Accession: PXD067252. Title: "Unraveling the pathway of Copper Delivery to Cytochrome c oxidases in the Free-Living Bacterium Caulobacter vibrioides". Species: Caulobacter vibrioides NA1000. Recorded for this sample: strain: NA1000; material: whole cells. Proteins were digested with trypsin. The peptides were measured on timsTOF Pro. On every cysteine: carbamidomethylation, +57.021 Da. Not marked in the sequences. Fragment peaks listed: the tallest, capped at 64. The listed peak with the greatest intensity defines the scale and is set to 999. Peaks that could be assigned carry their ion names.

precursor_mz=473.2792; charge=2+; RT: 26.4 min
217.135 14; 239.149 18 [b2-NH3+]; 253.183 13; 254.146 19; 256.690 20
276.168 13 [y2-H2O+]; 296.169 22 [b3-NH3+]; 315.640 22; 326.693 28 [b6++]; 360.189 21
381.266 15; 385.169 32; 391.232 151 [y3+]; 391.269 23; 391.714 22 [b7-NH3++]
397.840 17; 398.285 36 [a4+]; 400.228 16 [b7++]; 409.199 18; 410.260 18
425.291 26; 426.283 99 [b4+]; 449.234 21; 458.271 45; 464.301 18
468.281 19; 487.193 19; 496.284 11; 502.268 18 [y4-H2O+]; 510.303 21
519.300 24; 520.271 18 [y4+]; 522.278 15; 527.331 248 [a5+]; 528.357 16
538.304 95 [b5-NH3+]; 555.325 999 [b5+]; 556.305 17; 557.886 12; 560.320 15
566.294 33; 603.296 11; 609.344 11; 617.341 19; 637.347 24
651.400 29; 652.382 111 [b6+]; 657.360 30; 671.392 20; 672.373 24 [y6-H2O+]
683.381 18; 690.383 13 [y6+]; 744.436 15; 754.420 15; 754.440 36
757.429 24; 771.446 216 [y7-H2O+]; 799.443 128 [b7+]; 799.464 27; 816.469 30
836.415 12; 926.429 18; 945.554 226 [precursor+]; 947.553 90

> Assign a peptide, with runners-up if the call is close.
{"RVGLEPFK": "confident, 98%"}

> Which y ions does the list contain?
y3, y4 and y6.

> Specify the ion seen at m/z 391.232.
The ion y3+ gives the peak at m/z 391.232; it corresponds to the last 3 residues (PFK), charge 1+.

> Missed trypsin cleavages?
1 skipped, after R1.